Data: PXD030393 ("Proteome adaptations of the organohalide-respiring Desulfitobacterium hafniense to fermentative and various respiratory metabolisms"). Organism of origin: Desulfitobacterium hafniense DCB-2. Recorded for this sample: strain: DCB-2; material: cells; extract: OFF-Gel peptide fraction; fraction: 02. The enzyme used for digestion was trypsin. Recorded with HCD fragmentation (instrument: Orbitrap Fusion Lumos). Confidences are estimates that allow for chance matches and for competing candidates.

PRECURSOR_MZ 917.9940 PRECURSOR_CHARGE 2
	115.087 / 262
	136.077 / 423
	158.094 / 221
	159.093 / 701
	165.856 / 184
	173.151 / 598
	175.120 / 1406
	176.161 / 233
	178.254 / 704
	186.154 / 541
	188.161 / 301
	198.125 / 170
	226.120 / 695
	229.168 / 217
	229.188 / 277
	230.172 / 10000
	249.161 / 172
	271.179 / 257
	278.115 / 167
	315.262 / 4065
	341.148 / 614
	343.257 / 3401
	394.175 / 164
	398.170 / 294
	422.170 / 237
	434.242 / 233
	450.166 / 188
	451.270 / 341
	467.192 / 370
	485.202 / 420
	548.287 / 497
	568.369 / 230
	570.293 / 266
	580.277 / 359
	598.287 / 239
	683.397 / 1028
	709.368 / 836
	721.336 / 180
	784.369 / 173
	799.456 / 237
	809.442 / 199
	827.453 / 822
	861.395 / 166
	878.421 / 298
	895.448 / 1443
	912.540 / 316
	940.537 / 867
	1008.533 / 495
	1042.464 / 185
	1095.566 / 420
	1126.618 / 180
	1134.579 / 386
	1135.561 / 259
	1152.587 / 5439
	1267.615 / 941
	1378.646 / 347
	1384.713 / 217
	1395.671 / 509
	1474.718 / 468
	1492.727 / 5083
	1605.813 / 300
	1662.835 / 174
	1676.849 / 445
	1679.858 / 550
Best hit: [+229.1629]-LPQDGSIWGSNYIR (0.99)
Formula: C80[13C]4H128N21[15N]O24 | Theoretical neutral mass: 1833.9576 Da | Precursor mass error: +8.6 ppm | Backbone bonds with an ion: 10 of 13 | Organism: Desulfitobacterium hafniense | Stretches of unproven order: G9-N11, Y12-I13
Identified fragments:
	115.087 / 262 (unknown)
	136.077 / 423 (immonium Y)
	158.094 / 221 (y1-NH3)
	159.093 / 701 (immonium W)
	165.856 / 184 (unknown)
	173.151 / 598 (unknown)
	175.120 / 1406 (y1)
	176.161 / 233 (unknown)
	178.254 / 704 (unknown)
	186.154 / 541 (unknown)
	188.161 / 301 (unknown)
	198.125 / 170 (internal PQ-CO)
	226.120 / 695 (internal PQ)
	229.168 / 217 (unknown)
	229.188 / 277 (unknown)
	230.172 / 10000 (tag ion)
	249.161 / 172 (unknown)
	271.179 / 257 (y2-NH3)
	278.115 / 167 (internal NY)
	315.262 / 4065 (a1)
	341.148 / 614 (internal PQD)
	343.257 / 3401 (b1)
	394.175 / 164 (unknown)
	398.170 / 294 (internal PQDG)
	422.170 / 237 (internal GSNY)
	434.242 / 233 (y3-NH3)
	450.166 / 188 (unknown)
	451.270 / 341 (y3)
	467.192 / 370 (unknown)
	485.202 / 420 (internal PQDGS)
	548.287 / 497 (y9 2+)
	568.369 / 230 (b3)
	570.293 / 266 (unknown)
	580.277 / 359 (unknown)
	598.287 / 239 (internal PQDGSI)
	683.397 / 1028 (b4)
	709.368 / 836 (y6)
	721.336 / 180 (unknown)
	784.369 / 173 (unknown)
	799.456 / 237 (a6)
	809.442 / 199 (b6-H2O)
	827.453 / 822 (b6)
	861.395 / 166 (unknown)
	878.421 / 298 (y7-NH3)
	895.448 / 1443 (y7)
	912.540 / 316 (a7)
	940.537 / 867 (b7)
	1008.533 / 495 (y8)
	1042.464 / 185 (unknown)
	1095.566 / 420 (y9)
	1126.618 / 180 (b8)
	1134.579 / 386 (y10-H2O)
	1135.561 / 259 (y10-NH3)
	1152.587 / 5439 (y10)
	1267.615 / 941 (y11)
	1378.646 / 347 (y12-NH3)
	1384.713 / 217 (b11)
	1395.671 / 509 (y12)
	1474.718 / 468 (y13-H2O)
	1492.727 / 5083 (y13)
	1605.813 / 300 (unknown)
	1662.835 / 174 (unknown)
	1676.849 / 445 (unknown)
	1679.858 / 550 (unknown)